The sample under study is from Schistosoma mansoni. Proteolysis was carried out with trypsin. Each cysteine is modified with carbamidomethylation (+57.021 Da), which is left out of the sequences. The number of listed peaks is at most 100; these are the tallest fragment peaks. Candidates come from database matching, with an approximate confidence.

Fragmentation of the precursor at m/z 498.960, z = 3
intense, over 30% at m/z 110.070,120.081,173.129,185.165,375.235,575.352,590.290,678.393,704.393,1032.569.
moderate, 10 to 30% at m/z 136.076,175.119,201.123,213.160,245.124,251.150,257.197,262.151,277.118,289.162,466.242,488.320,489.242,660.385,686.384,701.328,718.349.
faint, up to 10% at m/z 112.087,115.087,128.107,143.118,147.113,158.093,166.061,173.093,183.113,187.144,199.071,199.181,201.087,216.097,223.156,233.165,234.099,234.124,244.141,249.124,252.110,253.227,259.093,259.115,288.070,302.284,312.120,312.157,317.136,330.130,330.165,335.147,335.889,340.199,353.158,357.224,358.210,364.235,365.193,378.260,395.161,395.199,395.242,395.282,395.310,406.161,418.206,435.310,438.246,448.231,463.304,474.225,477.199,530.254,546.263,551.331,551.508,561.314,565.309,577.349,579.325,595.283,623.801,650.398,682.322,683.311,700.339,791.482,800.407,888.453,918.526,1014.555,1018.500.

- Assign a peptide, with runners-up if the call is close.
  VILHNTLESLLSR
Certainty: 0.99

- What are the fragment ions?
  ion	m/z
y1	175.12
y2	262.15
y3	375.24
y4	488.32
y5	575.35
y6	704.39
y8	918.53
y9	1032.57
b2	213.16
b4	463.30
b5	577.35
b6	678.39
b7	791.48
y1-17	158.09
y2-18	244.14
y2-17	245.12
y3-18	357.22
y3-17	358.21
y6-18	686.38
y9-18	1014.56
b6-18	660.39
a2	185.17
a4	435.31
a6	650.40
int NT	216.10
int LH-28	223.16
int LH	251.15
int HN	252.11
int LES-18	312.16
int LES	330.17
int HNT-18	335.15
int HNT	353.16
int ILH	364.24
int LHN	365.19
int LHNT	466.24
imm H	110.07
imm R-17	112.09
Another precursor seems to contribute: SLFEEAVQTAENR (3+, m/z 498.58): b2 201.12, y2 289.16, y3 418.21, y4 489.24, y5 590.29, y6 718.35, y8 888.45